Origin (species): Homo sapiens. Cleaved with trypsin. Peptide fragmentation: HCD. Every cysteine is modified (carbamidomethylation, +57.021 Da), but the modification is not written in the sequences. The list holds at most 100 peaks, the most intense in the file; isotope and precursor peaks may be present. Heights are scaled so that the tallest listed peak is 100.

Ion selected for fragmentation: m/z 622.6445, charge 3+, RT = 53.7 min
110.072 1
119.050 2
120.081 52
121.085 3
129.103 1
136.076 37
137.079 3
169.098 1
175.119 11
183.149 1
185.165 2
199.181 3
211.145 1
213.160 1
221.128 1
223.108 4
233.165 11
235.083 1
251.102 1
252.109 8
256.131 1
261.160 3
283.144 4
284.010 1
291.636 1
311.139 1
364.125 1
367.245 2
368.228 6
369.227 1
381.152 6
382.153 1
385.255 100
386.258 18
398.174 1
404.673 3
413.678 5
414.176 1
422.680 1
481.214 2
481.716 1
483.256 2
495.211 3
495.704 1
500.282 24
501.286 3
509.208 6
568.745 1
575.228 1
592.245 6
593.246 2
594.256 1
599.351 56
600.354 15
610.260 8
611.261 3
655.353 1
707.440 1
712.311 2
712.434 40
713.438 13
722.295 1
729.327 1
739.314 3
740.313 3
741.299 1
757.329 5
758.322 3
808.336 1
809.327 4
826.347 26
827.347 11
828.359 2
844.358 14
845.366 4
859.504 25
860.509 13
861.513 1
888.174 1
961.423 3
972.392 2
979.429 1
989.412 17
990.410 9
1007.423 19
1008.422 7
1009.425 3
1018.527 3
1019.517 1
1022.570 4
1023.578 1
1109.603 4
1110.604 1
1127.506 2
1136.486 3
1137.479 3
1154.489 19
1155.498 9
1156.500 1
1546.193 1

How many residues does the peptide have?
Length: 15 residues.

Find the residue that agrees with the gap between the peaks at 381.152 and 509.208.
It works out to 128.056, which fits glutamine (Q) (residue mass 128.059).

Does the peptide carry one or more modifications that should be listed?
No, nothing to report.

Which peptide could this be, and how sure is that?
NHEQTFSYFIVDPIR
ID confidence: 99%
Runners-up: -

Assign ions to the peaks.
imm(H) (110.072), imm(F) (120.081), imm(F) M+1 (121.085), imm(Y) (136.076), imm(Y) M+1 (137.079), y1 (175.119), int PI-28 (183.149), int IV-28 (185.165), int PI (211.145), int IV (213.160), int SY-28 (223.108), int FI-28 (233.165), b2-17 (235.083), int SY (251.102), b2 (252.109), int FI (261.160), int YF-28 (283.144), int YF (311.139), b3-17 (364.125), y3-18 (367.245), y3-17 (368.228), b3 (381.152), b3 M+1 (382.153), y3 (385.255), y3 M+1 (386.258), int FSY (398.174), b7-18^2+ (413.678), b7-18^2+ M+1 (414.176), b7^2+ (422.680), a4 (481.214), y4-17 (483.256), b8-18^2+ (495.211), b8-17^2+ (495.704), y4 (500.282), y4 M+1 (501.286), b4 (509.208), b9-18^2+ (568.745), b5-18 (592.245), b5-18 M+1 (593.246), y5 (599.351), y5 M+1 (600.354), b5 (610.260), b5 M+1 (611.261), y6 (712.434), y6 M+1 (713.438), a6 (729.327), b6-18 (739.314), b6 (757.329), b7-18 (826.347), b7-18 M+1 (827.347), b7 (844.358), b7 M+1 (845.366), y7 (859.504), y7 M+1 (860.509), y7 M+2 (861.513), a8 (979.429), b8-18 (989.412), b8-18 M+1 (990.410), b8 (1007.423), b8 M+1 (1008.422), b8 M+2 (1009.425), y8 (1022.570), y8 M+1 (1023.578), y9 (1109.603), y9 M+1 (1110.604), b9-18 (1136.486), b9 (1154.489), b9 M+1 (1155.498), b9 M+2 (1156.500)

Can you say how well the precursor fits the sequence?
Computed m/z 622.6442, giving +0.5 ppm error.

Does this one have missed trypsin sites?
No missed cleavages.

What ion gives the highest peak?
That's y3 at m/z 385.255, in other words the last 3 residues (PIR), charge 1+.